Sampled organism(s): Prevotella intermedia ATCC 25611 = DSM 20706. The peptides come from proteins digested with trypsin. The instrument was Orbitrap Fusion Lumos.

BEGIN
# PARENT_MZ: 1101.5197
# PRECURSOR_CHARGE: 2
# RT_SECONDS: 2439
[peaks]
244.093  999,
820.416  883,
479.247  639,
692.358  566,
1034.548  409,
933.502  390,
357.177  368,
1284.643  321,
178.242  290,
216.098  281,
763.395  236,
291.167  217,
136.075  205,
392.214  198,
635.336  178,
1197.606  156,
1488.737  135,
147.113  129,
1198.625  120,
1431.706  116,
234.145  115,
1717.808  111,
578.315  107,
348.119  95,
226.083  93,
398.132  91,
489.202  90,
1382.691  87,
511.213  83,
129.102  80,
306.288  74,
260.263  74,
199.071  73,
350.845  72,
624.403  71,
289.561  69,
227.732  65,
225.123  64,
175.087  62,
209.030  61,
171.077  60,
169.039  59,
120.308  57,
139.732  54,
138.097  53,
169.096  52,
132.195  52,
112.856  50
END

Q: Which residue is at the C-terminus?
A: K, lysine.

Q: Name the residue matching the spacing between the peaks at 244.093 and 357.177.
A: Difference 113.084, in line with leucine or isoleucine (L/I) (residue mass 113.084).

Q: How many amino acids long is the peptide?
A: 22 amino acid residues.

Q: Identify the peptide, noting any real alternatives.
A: {"NEIQDNGFSYTLGAGGVSTGSK": "near certain"}

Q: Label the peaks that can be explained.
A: y1 (147.113); y2 (234.145); y3 (291.167); y4 (392.214); y5 (479.247); y6 (578.315); y7 (635.336); y8 (692.358); y9 (763.395); y10 (820.416); y11 (933.502); y12 (1034.548); y13 (1197.606); y14 (1284.643); y15 (1431.706); y16 (1488.737); y18 (1717.808); b2 (244.093); b3 (357.177); y1-H2O (129.102); b2-H2O (226.083); a2 (216.098); imm(Y) (136.075)

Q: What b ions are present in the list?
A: b2 and b3.

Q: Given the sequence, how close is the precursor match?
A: Referenced to the computed m/z of 1101.5191, the error is +0.5 ppm.

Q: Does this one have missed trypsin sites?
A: No missed sites.

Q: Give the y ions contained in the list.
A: y1, y2, y3, y4, y5, y6, y7, y8, y9, y10, y11, y12, y13, y14, y15, y16 and y18.